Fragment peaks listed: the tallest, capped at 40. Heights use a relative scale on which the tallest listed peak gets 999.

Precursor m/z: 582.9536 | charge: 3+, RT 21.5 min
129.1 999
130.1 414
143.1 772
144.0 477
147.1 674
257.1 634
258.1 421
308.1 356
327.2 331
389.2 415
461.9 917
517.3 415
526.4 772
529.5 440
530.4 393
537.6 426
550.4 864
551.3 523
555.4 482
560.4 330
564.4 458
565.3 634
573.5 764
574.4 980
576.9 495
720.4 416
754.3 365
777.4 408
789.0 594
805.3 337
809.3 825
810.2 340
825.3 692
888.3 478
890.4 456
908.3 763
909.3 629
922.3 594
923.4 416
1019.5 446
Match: (cam)-IHDGSEEPATHNALAK, 0.65 / IH(cam)DGSEEPATHNALAK, 0.25
The doubt is over which residue is modified.
Protein match: Clathrin heavy chain (A0A913Y4L1) | Residues: 867-882 | Protein's organism: Exaiptasia diaphana | Measured neutral mass: 1745.839 Da
Fragment ions under the best match: 129.1 y1-H2O; 461.9 y9^2 or b8^2; 526.4 y10^2; 143.1 a1; 825.3 b7; 147.1 y1; 789.0 y15^2; 922.3 b8; 576.9 parent-H2O^3; 720.4 y14^2; 923.4 b8 iso1; 754.3 y7; 308.1 b2

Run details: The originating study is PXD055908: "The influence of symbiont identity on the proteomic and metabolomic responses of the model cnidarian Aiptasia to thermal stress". The analysed material came from Exaiptasia diaphana. Experimental condition: material: host tissue fraction (symbionts removed). The protein sample was treated with trypsin for digestion. MS/MS on Orbitrap Fusion Lumos, fragmentation by HCD. Fragment tolerance: 0.5 m/z.